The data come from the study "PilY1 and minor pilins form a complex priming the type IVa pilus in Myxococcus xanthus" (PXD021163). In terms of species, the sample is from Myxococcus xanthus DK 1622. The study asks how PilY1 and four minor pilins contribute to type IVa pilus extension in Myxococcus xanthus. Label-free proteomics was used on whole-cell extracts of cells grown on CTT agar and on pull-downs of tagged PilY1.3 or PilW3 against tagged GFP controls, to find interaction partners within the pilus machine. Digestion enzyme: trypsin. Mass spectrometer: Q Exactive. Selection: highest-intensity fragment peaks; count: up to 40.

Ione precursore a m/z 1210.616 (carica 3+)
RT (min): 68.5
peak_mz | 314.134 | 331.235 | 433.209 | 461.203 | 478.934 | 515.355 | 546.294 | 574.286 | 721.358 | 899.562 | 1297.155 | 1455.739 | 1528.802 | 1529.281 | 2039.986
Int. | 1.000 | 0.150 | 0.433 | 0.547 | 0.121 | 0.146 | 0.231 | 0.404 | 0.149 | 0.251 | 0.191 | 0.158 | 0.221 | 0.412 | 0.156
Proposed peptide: PTDFLFTSESVTEGHPDKIADQISDGVLDAIIAK
Conf.: 60%
Close rivals: n/a
Precursor neutral mass: 3628.826 Da
Peaks accounted for:
  331.235 y3
  515.355 y5
  899.562 y9
  1528.802 y15
  314.134 b3
  461.203 b4
  574.286 b5
  721.358 b6
  433.209 a4
  546.294 a5